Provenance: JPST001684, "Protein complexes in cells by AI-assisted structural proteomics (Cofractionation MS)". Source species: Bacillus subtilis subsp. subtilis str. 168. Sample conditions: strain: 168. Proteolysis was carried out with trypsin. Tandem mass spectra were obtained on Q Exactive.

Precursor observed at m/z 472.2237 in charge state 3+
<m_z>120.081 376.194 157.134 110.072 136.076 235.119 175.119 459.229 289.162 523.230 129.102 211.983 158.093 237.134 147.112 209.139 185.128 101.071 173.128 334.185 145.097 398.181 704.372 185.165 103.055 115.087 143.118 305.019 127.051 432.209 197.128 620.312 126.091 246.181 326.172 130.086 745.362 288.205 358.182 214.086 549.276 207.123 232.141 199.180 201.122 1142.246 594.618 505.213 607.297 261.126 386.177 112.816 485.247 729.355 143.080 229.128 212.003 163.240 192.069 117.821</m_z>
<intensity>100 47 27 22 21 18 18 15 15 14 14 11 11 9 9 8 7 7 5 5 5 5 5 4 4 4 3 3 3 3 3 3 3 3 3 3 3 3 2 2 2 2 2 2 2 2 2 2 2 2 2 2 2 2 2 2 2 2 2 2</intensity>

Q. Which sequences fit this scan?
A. YPHVTFFM[+15.9949]SGGR
ID confidence: 0.99

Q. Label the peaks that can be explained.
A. imm H at 110.072, imm F at 120.081, imm Y at 136.076, y1-NH3 at 158.093, internal VT-CO at 173.128, y1 at 175.119, internal VT at 201.122, internal PH-CO at 207.123, internal HV-CO at 209.139, y2 at 232.141, internal PH at 235.119, internal HV at 237.134, b2 at 261.126, y3 at 289.162, internal PHV at 334.185, y4-H2O at 358.182, y4 at 376.194, b3 at 398.181, y5-CH4SO at 459.229, y5-H2O at 505.213, y5 at 523.230, b6 at 745.362

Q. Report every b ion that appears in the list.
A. b2, b3 and b6.

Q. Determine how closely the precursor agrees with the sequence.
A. Theoretical m/z 472.2239; mass error -0.5 ppm.

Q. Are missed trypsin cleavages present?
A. It has none.